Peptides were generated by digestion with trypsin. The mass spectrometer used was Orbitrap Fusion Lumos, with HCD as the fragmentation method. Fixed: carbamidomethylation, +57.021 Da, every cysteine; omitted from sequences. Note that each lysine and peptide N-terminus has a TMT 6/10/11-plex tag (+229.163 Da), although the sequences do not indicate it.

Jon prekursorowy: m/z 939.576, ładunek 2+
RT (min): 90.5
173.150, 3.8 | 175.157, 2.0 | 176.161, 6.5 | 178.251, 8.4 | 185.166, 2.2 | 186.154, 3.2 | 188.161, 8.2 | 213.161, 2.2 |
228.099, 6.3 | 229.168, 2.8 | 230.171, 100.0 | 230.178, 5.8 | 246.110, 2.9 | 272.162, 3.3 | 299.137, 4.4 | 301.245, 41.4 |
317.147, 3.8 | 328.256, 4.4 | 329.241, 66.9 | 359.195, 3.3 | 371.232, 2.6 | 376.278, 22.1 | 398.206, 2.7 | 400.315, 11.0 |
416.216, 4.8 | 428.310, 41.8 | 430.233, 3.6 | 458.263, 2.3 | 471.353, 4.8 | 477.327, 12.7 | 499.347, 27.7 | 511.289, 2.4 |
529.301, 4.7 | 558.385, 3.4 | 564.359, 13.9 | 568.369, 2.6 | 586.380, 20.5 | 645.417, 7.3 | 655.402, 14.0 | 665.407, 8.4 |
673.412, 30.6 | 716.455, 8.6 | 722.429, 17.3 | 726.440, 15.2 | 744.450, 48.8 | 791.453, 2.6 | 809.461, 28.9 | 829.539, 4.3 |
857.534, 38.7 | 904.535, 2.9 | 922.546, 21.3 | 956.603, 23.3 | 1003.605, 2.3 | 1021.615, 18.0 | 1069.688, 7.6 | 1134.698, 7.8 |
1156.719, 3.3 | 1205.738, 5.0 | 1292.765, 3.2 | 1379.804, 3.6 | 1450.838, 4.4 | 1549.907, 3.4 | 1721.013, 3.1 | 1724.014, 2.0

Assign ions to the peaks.
185.166 internal IV-CO; 213.161 internal IV; 228.099 internal ASS-H2O; 230.171 whole tag; 246.110 internal ASS; 272.162 internal SAI; 301.245 a1; 317.147 internal ASSA; 329.241 b1; 359.195 internal SSAI; 371.232 internal SAIV; 376.278 y1; 400.315 a2; 428.310 b2; 471.353 a3; 477.327 y2; 499.347 b3; 558.385 a4; 564.359 y3; 568.369 b4-H2O; 586.380 b4; 645.417 a5; 655.402 b5-H2O; 665.407 y4; 673.412 b5; 716.455 a6; 722.429 y5; 726.440 b6-H2O; 744.450 b6; 791.453 y6-H2O; 809.461 y6; 829.539 a7; 857.534 b7; 904.535 y7-H2O; 922.546 y7; 956.603 b8; 1003.605 y8-H2O; 1021.615 y8; 1069.688 b9; 1134.698 y9; 1156.719 b10; 1205.738 y10; 1292.765 y11; 1379.804 y12; 1450.838 y13; 1549.907 y14

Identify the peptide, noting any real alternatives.
VVASSAIVLSGTSTK
Posterior probability: 0.99
Other candidates: none close

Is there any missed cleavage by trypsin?
No site was missed.

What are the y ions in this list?
y1, y2, y3, y4, y5, y6, y7, y8, y9, y10, y11, y12, y13 and y14.

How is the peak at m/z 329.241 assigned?
The signal at m/z 329.241 is annotated b1: the first residue (V), charge 1+.

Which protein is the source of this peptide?
DUF881 domain-containing protein (Dhaf_0148, B8FZD3), residues 148 to 162.